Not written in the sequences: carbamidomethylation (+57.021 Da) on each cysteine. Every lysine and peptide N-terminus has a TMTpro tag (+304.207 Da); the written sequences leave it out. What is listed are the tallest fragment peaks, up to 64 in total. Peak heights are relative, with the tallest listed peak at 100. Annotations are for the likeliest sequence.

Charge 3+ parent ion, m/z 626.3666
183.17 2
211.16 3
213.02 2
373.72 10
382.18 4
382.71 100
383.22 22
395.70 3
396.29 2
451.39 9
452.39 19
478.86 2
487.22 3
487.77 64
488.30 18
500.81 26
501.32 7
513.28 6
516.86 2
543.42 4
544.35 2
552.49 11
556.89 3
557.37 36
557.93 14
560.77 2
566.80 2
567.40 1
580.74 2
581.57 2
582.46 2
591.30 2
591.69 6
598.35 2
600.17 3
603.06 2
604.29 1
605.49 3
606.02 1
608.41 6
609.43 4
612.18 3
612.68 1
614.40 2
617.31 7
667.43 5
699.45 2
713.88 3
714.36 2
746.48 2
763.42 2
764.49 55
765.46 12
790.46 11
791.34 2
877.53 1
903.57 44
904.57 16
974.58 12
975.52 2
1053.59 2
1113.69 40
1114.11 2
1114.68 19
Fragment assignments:
| m/z | ion |
|---|---|
| 451.39 | y1 +K |
| 552.49 | y2 +T |
| 667.43 | y3 +D |
| 764.49 | y4 +P |
| 382.71 | y4^2+ |
| 877.53 | y5 +I |
| 974.58 | y6 +P |
| 487.77 | y6^2+ |
| 790.46 | b5 |
| 903.57 | b6 +L |
| 452.39 | b6^2+ |
| 500.81 | b7^2+ +P |
| 1113.69 | b8 +I |
| 557.37 | b8^2+ |
| 713.88 | b11^2+ +PDT |
| 765.46 | y4 isotope |
| 791.34 | b5 isotope |
| 904.57 | b6 isotope |
| 975.52 | y6 isotope |
First choice: ADIDALPIPDTK, 99%
Theoretical neutral mass: 1876.0803 Da
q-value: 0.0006
Precursor neutral mass: 1876.078 Da

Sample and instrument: Organism(s): Streptomyces formicae. Sample conditions: material: whole-cell biomass; medium: SFM agar; time: 5 days growth. Enzyme: trypsin. Setup: Orbitrap Eclipse, CID. Fragment masses are of low resolution, good to about 0.5 m/z.